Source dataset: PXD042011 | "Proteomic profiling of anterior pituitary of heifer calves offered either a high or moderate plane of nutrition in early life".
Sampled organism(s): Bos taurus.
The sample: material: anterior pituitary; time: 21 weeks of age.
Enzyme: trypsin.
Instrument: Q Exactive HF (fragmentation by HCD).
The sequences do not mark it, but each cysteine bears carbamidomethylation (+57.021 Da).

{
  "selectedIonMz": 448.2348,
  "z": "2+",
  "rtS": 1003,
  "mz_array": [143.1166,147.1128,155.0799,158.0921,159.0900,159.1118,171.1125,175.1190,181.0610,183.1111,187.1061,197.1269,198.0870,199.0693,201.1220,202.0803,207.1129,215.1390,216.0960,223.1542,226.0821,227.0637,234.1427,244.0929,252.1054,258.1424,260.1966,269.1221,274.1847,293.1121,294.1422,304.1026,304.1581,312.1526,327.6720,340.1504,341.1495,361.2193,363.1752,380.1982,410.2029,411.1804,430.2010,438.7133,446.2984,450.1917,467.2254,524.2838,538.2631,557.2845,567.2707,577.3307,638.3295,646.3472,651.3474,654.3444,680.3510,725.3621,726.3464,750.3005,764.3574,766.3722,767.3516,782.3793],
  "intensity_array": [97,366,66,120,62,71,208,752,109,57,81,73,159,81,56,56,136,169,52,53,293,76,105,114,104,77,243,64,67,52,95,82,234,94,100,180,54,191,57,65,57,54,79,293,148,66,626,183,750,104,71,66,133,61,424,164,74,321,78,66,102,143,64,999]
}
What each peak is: 143.1166 -> a2 | 158.0921 -> y1-NH3 | 171.1125 -> b2 | 175.1190 -> y1 | 258.1424 -> b3 | 274.1847 -> y2 | 361.2193 -> y3 | 363.1752 -> y6++ | 524.2838 -> y4 | 638.3295 -> y5 | 725.3621 -> y6 | 764.3574 -> y7-H2O | 782.3793 -> y7
ID: IGSNYSVR
Confidence in the match: confident, 99%
PTMs: none
Matched intensity: 32%
Bonds covered: 7 of 7
Order not shown by the fragments: none